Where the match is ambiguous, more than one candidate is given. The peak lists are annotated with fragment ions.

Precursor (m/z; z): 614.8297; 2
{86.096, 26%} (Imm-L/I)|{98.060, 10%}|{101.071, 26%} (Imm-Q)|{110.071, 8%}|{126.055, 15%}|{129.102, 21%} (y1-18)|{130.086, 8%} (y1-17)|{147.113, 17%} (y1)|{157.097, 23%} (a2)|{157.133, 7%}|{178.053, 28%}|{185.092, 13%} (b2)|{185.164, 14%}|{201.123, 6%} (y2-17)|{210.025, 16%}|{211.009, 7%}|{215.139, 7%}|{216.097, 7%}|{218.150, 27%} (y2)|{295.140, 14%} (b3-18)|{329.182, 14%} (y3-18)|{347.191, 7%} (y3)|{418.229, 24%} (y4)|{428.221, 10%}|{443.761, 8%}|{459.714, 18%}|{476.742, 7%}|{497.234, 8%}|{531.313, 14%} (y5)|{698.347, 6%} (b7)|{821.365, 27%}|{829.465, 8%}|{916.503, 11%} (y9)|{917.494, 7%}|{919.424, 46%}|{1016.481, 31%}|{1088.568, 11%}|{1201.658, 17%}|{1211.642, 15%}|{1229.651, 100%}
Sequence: PSQSANLLAEAK (confidence 0.99)
PTMs: none | Monoisotopic mass: 1227.6459 Da | Precursor error: -0.9 ppm | Explained intensity: 37% | Backbone bonds with an ion: 7 of 11 | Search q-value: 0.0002 | Organism: Staphylococcus aureus | Termini: one end was not made by the enzyme

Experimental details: Sample origin: Mus musculus. The study examines how loss of the IQ-motif protein IQCN causes sperm head defects and fertilization failure. Calmodulin was immunoprecipitated from testes of wild-type and Iqcn knockout mice (two per group) and co-precipitated proteins were quantified label-free by LC-MS to find calmodulin-binding proteins altered by IQCN loss. Experimental condition: strain: C57BL/6J; material: testis; time: 8 weeks of age; extract: calmodulin immunoprecipitation eluate. The proteins were cleaved with trypsin. The measurements were made on Q Exactive HF. Note that fragments of known charge are reported as if singly charged.